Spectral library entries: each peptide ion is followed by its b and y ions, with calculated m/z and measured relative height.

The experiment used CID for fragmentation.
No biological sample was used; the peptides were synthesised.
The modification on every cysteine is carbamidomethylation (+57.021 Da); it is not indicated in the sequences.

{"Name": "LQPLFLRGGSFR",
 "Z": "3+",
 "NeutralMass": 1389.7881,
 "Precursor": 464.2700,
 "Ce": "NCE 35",
 "data": [[175.119,1,"y1"],[205.113,1,"y3^2+"],[233.624,1,"y4^2+"],[242.150,119,"b2"],[322.187,1,"y2"],[339.203,1,"b3"],[396.727,2,"y7^2+"],[434.774,2,"b7^2+"],[470.262,3,"y8^2+"],[523.262,1,"y5"],[526.804,3,"y9^2+"],[575.330,1000,"y10^2+"],[599.355,1,"b5"],[639.359,1,"y11^2+"],[792.448,1,"y7"]]}

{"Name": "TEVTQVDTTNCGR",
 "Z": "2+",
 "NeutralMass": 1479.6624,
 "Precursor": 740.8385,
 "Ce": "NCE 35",
 "data": [[231.098,74,"b2"],[232.140,27,"y2"],[330.166,99,"b3"],[392.171,98,"y3"],[412.172,7,"y7^2+"],[431.214,72,"b4"],[506.214,204,"y4"],[525.735,24,"y9^2+"],[559.272,149,"b5"],[576.259,94,"y10^2+"],[607.262,168,"y5"],[625.793,263,"y11^2+"],[658.341,365,"b6"],[690.315,18,"y12^2+"],[708.309,240,"y6"],[773.368,120,"b7"],[823.336,1000,"y7"],[874.415,84,"b8"],[922.405,594,"y8"],[975.463,74,"b9"],[1050.463,249,"y9"],[1089.506,51,"b10"],[1151.511,331,"y10"],[1249.536,43,"b11"],[1250.579,86,"y11"],[1306.558,15,"b12"]]}

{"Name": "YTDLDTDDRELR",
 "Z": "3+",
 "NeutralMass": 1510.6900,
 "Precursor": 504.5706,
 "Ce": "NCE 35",
 "data": [[175.119,15,"y1"],[209.126,1,"y3^2+"],[265.118,145,"b2"],[287.177,33,"y4^2+"],[288.203,26,"y2"],[344.690,230,"y5^2+"],[380.145,31,"b3"],[402.204,15,"y6^2+"],[417.246,9,"y3"],[452.728,118,"y7^2+"],[493.229,69,"b4"],[510.241,46,"y8^2+"],[548.233,3,"b9^2+"],[566.783,142,"y9^2+"],[573.347,10,"y4"],[608.256,23,"b5"],[612.754,8,"b10^2+"],[624.297,1000,"y10^2+"],[669.296,8,"b11^2+"],[674.821,456,"y11^2+"],[688.374,4,"y5"],[709.304,4,"b6"],[803.401,1,"y6"],[824.331,44,"b7"],[904.448,1,"y7"],[939.358,2,"b8"],[1095.459,1,"b9"]]}

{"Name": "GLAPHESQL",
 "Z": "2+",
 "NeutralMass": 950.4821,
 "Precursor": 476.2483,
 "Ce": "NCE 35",
 "data": [[171.113,346,"b2"],[242.150,354,"b3"],[260.160,46,"y2"],[303.156,6,"b6^2+"],[307.151,2,"y5^2+"],[339.203,15,"b4"],[347.193,48,"y3"],[391.196,1000,"y7^2+"],[410.701,604,"b8^2+"],[476.235,4,"y4"],[476.262,4,"b5"],[605.304,57,"b6"],[613.294,36,"y5"],[692.336,136,"b7"],[710.347,818,"y6"],[781.384,643,"y7"],[820.395,482,"b8"]]}

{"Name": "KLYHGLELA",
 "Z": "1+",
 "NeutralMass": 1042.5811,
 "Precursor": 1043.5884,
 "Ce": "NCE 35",
 "data": [[332.182,1,"y3"],[405.250,3,"b3"],[445.266,3,"y4"],[502.287,3,"y5"],[542.309,150,"b4"],[599.330,41,"b5"],[639.346,188,"y6"],[712.414,199,"b6"],[802.409,149,"y7"],[841.457,498,"b7"],[915.493,90,"y8"],[954.541,1000,"b8"]]}

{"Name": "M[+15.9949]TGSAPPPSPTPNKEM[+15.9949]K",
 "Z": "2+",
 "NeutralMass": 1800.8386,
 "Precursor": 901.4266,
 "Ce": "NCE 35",
 "data": [[294.148,46,"y2"],[306.112,12,"b3"],[393.144,34,"b4"],[423.191,14,"y3"],[464.181,68,"b5"],[480.745,17,"y8^2+"],[524.261,7,"y9^2+"],[551.286,15,"y4"],[561.234,13,"b6"],[572.787,27,"y10^2+"],[621.313,79,"y11^2+"],[658.286,8,"b7"],[665.329,2,"y5"],[669.840,771,"y12^2+"],[690.335,1,"b14^2+"],[705.358,97,"y13^2+"],[748.874,21,"y14^2+"],[754.856,11,"b15^2+"],[755.339,15,"b8"],[762.381,172,"y6"],[777.385,189,"y15^2+"],[827.909,29,"y16^2+"],[828.374,161,"b16^2+"],[863.429,12,"y7"],[960.482,137,"y8"],[1040.472,78,"b11"],[1047.514,25,"y9"],[1137.525,4,"b12"],[1144.567,113,"y10"],[1241.620,201,"y11"],[1251.567,15,"b13"],[1338.672,1000,"y12"],[1379.662,23,"b14"],[1409.709,49,"y13"],[1496.741,19,"y14"],[1508.705,87,"b15"],[1553.763,6,"y15"],[1654.811,4,"y16"],[1655.740,5,"b16"]]}

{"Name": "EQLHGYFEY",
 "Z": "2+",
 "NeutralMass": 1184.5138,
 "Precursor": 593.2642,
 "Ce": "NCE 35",
 "data": [[254.629,1,"b4^2+"],[258.108,3,"b2"],[364.672,1,"b6^2+"],[458.192,186,"y3"],[464.714,7,"y7^2+"],[502.727,371,"b8^2+"],[508.251,70,"b4"],[565.273,20,"b5"],[621.255,11,"y4"],[728.336,339,"b6"],[815.336,58,"y6"],[875.405,460,"b7"],[928.420,71,"y7"],[1004.447,1000,"b8"],[1056.479,1,"y8"]]}

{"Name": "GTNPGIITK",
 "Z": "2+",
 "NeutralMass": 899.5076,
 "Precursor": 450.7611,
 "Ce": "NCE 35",
 "data": [[147.113,21,"y1"],[159.076,106,"b2"],[248.160,59,"y2"],[266.179,1,"y5^2+"],[273.119,101,"b3"],[314.705,28,"y6^2+"],[361.245,130,"y3"],[370.172,16,"b4"],[371.727,1000,"y7^2+"],[422.250,30,"y8^2+"],[427.194,11,"b5"],[474.329,22,"y4"],[531.350,44,"y5"],[540.278,89,"b6"],[628.403,986,"y6"],[653.362,55,"b7"],[742.446,518,"y7"],[754.409,47,"b8"]]}

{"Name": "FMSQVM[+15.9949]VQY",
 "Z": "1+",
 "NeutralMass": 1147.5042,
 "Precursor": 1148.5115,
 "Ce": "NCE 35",
 "data": [[366.148,11,"b3"],[409.208,32,"y3"],[494.207,29,"b4"],[556.244,184,"y4"],[593.275,151,"b5"],[655.312,81,"y5"],[740.311,330,"b6"],[783.371,43,"y6"],[839.379,938,"b7"],[870.403,150,"y7"],[967.438,1000,"b8"],[1001.443,6,"y8"]]}

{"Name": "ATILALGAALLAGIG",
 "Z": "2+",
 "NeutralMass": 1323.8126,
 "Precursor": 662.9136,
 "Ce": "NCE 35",
 "data": [[189.123,18,"y2"],[246.145,37,"y3"],[286.176,43,"b3"],[317.182,76,"y4"],[399.260,96,"b4"],[430.266,124,"y5"],[470.297,169,"b5"],[543.350,309,"y6"],[583.381,626,"b6"],[614.387,246,"y7"],[640.403,1000,"b7"],[685.424,41,"y8"],[711.440,296,"b8"],[742.446,563,"y9"],[782.477,181,"b9"],[855.530,352,"y10"],[895.561,191,"b10"],[926.567,110,"y11"],[1008.645,178,"b11"],[1039.651,78,"y12"],[1079.682,234,"b12"],[1136.704,494,"b13"],[1152.735,33,"y13"],[1249.788,3,"b14"]]}

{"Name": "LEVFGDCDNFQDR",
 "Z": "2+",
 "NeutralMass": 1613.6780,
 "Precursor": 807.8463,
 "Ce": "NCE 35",
 "data": [[243.134,157,"b2"],[290.146,81,"y2"],[342.202,211,"b3"],[418.204,171,"y3"],[477.690,3,"y7^2+"],[489.271,96,"b4"],[535.204,16,"y8^2+"],[546.292,42,"b5"],[563.715,23,"y9^2+"],[565.273,165,"y4"],[637.249,396,"y10^2+"],[661.319,146,"b6"],[679.316,226,"y5"],[686.783,807,"y11^2+"],[751.304,77,"y12^2+"],[794.343,167,"y6"],[821.350,31,"b7"],[936.377,102,"b8"],[954.373,339,"y7"],[1050.420,66,"b9"],[1069.400,270,"y8"],[1126.422,1000,"y9"],[1197.488,76,"b10"],[1273.490,604,"y10"],[1325.547,58,"b11"],[1372.559,98,"y11"],[1440.574,46,"b12"],[1501.601,1,"y12"]]}